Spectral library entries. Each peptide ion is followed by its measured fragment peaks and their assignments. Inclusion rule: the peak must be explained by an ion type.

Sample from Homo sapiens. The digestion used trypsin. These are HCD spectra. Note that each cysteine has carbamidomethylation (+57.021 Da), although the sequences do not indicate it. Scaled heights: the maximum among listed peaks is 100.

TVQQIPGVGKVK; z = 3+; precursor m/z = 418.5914
- {129.103, 20} y1-H2O+
- {130.086, 4} y1-NH3+
- {147.113, 6} y1+
- {155.082, 11} internal PG
- {173.129, 90} a2+
- {183.113, 4} b2-H2O+
- {186.124, 8} internal GK
- {201.124, 23} b2+
- {228.135, 4} internal VQ
- {246.181, 5} y2+
- {254.150, 6} internal PGV
- {257.125, 31} internal QQ
- {285.194, 4} internal VGK
- {311.173, 5} b3-H2O+
- {329.184, 13} b3+
- {342.214, 3} internal GVGK
- {342.724, 42} y7++
- {356.194, 3} internal VQQ
- {370.209, 6} internal QQI
- {431.298, 19} y4+
- {439.270, 14} internal PGVGK
- {530.367, 9} y5+
- {538.336, 8} internal PGVGKV
- {570.326, 4} b5+
- {587.388, 27} y6+
- {684.440, 100} y7+
- {797.526, 9} y8+
Probability correct: 0.99

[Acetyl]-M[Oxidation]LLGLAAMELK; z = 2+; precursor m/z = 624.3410
- {129.102, 2} y1-H2O+
- {130.087, 2} y1-NH3+
- {147.113, 3} y1+
- {162.058, 6} a1+
- {190.053, 100} b1+
- {199.181, 9} internal LL-CO
- {203.085, 1} internal AM
- {227.176, 4} internal LL
- {242.150, 2} internal GLA
- {242.186, 1} y2-H2O+
- {260.197, 8} y2+
- {261.090, 3} internal ME
- {275.142, 5} a2+
- {284.197, 6} internal LLG
- {303.137, 43} b2+
- {313.188, 2} internal GLAA
- {332.127, 3} internal AME
- {371.229, 5} y3-H2O+
- {374.174, 1} internal MEL
- {388.227, 2} y7++
- {389.238, 3} y3+
- {403.165, 2} internal AAME
- {416.221, 7} b3+
- {473.242, 12} b4+
- {520.279, 5} y4+
- {586.324, 2} b5+
- {591.319, 7} y5+
- {657.365, 2} b6+
- {662.355, 13} y6+
- {775.437, 4} y7+
- {832.460, 29} y8+
- {945.546, 6} y9+
- {1058.628, 5} y10+
Probability correct: 0.99

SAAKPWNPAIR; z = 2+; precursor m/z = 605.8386
- {131.082, 5} a2+
- {158.092, 2} y1-NH3+
- {159.077, 9} b2+
- {175.119, 10} y1+
- {185.129, 1} internal AI
- {200.140, 18} internal AK
- {230.113, 3} b3+
- {256.145, 2} internal PW-CO
- {271.177, 1} y2-NH3+
- {284.140, 3} internal PW
- {398.182, 4} internal PWN
- {427.238, 5} y7++
- {439.267, 4} y4-NH3+
- {456.293, 8} y4+
- {491.285, 3} y8++
- {553.310, 2} y5-NH3+
- {566.273, 2} internal PWNPA
- {570.337, 6} y5+
- {756.417, 8} y6+
- {836.443, 2} y7-NH3+
- {853.469, 100} y7+
- {981.563, 4} y8+
- {1052.601, 3} y9+
Probability correct: 0.99

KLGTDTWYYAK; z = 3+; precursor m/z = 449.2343
- {129.103, 45} y1-H2O+
- {130.087, 16} y1-NH3+
- {136.076, 51} imm(Y)
- {147.113, 29} y1+
- {159.092, 100} imm(W)
- {200.140, 8} y2-H2O+
- {201.124, 3} y2-NH3+
- {207.114, 5} internal YA-CO
- {217.082, 4} internal TD
- {218.151, 54} y2+
- {235.109, 3} internal YA
- {242.187, 4} b2+
- {260.140, 4} internal TW-CO
- {272.643, 5} y4++
- {288.135, 3} internal TW
- {299.140, 24} internal YY-CO
- {299.209, 3} b3+
- {322.156, 8} internal WY-CO
- {327.135, 21} internal YY
- {350.151, 8} internal WY
- {357.173, 12} y5-NH3++
- {375.152, 9} internal GTDT
- {381.214, 51} y3+
- {387.190, 4} internal LGTD
- {398.172, 7} internal YYA
- {400.256, 5} b4+
- {497.277, 8} b5-H2O+
- {513.211, 4} internal WYY
- {515.285, 32} b5+
- {544.279, 98} y4+
- {588.337, 8} a6+
- {598.322, 19} b6-H2O+
- {616.332, 32} b6+
- {730.358, 24} y5+
- {784.402, 5} b7-H2O+
- {802.412, 8} b7+
Probability correct: 0.99